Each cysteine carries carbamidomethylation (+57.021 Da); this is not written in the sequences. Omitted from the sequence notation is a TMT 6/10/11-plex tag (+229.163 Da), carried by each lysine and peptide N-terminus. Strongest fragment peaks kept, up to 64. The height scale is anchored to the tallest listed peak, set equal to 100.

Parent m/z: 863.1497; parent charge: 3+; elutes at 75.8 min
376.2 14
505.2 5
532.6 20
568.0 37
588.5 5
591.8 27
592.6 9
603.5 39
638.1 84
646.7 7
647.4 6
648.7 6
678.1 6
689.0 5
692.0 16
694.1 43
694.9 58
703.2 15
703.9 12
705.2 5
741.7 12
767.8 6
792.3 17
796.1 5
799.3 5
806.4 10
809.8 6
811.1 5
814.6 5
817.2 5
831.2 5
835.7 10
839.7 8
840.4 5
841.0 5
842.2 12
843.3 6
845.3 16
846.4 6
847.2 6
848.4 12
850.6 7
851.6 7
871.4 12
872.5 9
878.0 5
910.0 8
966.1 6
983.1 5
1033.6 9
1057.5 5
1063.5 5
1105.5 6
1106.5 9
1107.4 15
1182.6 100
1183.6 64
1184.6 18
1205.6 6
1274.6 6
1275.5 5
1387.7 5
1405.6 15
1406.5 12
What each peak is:
  376.2 y_1+
  588.5 y_3+
  871.4 y_6+
  1182.6 y_9+
  591.8 y_9++
  692.0 y_11++
  806.4 b_5+
  1063.5 b_7+
  568.0 b_8++
  1205.6 b_9+
  603.5 b_9++
  646.7 b_10++
  1405.6 b_11+
  1274.6 b_10-H2O+
  638.1 b_10-H2O++
  1387.7 b_11-H2O+
  694.1 b_11-H2O++
  703.2 y_4+ or b_11++
  1106.5 b_19++ or a_8+
  872.5 y_6+ isotope
  1183.6 y_9+ isotope
  1275.5 b_10-H2O+ isotope
  1406.5 b_11+ isotope
Candidate sequences:
1. AIQTYQEAASLPDVPADLVK (high, 90%)
Molecular formula: C111[13C]8H193N25[15N]2O36
Precursor error: -1.5 ppm
Intensity explained: 59%
Backbone bonds with an ion: 9 of 19
Organism: Sus scrofa
Measured neutral mass: 2586.427 Da

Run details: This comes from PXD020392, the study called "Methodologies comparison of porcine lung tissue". Species: Sus scrofa domesticus. Sample details: material: lung tissue; tmt mix: control and hydrogen sulfide inhalation lung samples; fraction: fraction 4. The digesting enzyme was trypsin. Fragmentation by CID; spectra measured on Orbitrap Fusion Lumos. Fragment m/z values are accurate only to about 0.5.